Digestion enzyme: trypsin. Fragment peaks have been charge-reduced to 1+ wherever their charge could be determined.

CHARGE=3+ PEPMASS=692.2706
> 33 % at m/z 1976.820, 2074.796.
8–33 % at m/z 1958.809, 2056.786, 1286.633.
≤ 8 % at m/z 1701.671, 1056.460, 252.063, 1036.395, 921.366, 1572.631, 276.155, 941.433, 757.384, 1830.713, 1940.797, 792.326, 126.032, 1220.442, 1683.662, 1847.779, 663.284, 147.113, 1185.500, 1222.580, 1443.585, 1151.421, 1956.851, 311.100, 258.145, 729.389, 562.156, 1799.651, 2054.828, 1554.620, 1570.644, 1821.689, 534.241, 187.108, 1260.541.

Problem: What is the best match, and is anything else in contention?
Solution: ERDKEVS(ph)DDEEEEEEK (99%)

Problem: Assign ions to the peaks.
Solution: {"y1": 147.11, "y2": 276.16, "y4": 534.24, "y5": 663.28, "y6": 792.33, "y7": 921.37, "y8": 1036.40, "y9": 1151.42, "b6": 757.38, "b14": 1799.65, "y2-H2O": 258.15, "y10-H3PO4": 1220.44, "y15-H3PO4": 1847.78, "b8-H3PO4": 941.43, "b9-H3PO4": 1056.46, "b10-H3PO4": 1185.50, "b12-H3PO4": 1443.59, "b13-H3PO4": 1572.63, "b14-H3PO4": 1701.67, "b15-H3PO4": 1830.71, "a6": 729.39, "precursor": 2074.80}

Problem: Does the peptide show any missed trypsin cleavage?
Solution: Yes; the enzyme missed 2, after R2 and K4.

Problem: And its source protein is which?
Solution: Histidine kinase/HSP90-like ATPase domain-containing protein (A0A913WZW4), residues 224 to 239.